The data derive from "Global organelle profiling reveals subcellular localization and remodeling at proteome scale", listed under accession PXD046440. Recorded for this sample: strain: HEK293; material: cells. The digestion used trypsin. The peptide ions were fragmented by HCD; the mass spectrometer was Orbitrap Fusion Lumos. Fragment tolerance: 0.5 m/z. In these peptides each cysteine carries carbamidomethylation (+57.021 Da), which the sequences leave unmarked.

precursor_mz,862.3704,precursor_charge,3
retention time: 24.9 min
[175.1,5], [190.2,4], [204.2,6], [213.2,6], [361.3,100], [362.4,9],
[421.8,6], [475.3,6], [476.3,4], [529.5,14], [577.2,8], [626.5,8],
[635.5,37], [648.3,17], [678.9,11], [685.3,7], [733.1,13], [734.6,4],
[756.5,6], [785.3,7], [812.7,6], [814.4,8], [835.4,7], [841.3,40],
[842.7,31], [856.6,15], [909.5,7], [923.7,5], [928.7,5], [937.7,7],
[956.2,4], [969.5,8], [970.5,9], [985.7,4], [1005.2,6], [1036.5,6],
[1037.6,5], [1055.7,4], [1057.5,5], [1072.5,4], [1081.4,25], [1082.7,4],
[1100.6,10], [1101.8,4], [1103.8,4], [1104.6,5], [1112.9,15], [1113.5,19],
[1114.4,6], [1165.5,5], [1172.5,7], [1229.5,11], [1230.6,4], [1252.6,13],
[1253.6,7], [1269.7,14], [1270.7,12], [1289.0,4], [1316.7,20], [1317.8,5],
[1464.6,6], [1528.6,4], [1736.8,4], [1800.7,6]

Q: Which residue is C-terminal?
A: R, arginine.

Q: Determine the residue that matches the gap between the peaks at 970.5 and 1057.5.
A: The spacing of 87.0 matches serine (S), whose residue mass is 87.0.

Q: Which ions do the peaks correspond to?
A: 175.1 is y_1 +R; 361.3 is y_2 +W; 577.2 is y_4 +TD; 648.3 is y_5 +A; 785.3 is y_6 +H; 842.7 is y_7 +G; 421.8 is y_7(2+); 970.5 is y_8 +Q; 1057.5 is y_9 +S; 529.5 is y_9(2+); 1172.5 is y_10 +D; 1269.7 is y_11 +P; 635.5 is y_11(2+); 678.9 is y_12(2+) +S; 190.2 is b_1 +[Acetyl]-M[Oxidation]; 475.3 is b_3 +ER; 685.3 is b_5 +PL; 814.4 is b_6 +E; 1100.6 is b_9 +NGD; 1229.5 is b_10 +E; 1316.7 is b_11 +S; 1528.6 is b_13 +PD; 969.5 is b_17(2+); 1005.2 is b_18(2+) +A; 1055.7 is b_19(2+) +T; 1112.9 is b_20(2+) +D; 1252.6 is y_11-NH3; 626.5 is y_11-H2O(2+); 734.6 is y_13-H2O(2+); 856.6 is precursor-H2O(3+); 362.4 is y_2 isotope; 1101.8 is b_9 isotope; 1230.6 is b_10 isotope; 1253.6 is y_11-NH3 isotope; 1270.7 is y_11 isotope; 1317.8 is b_11 isotope

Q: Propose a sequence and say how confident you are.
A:
- [Acetyl]-M[Oxidation]ERPLENGDESPDSQGHATDWR (very strong)

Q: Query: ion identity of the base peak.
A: At m/z 361.3 the ion is y_2, which denotes the last 2 residues (WR), charge 1+.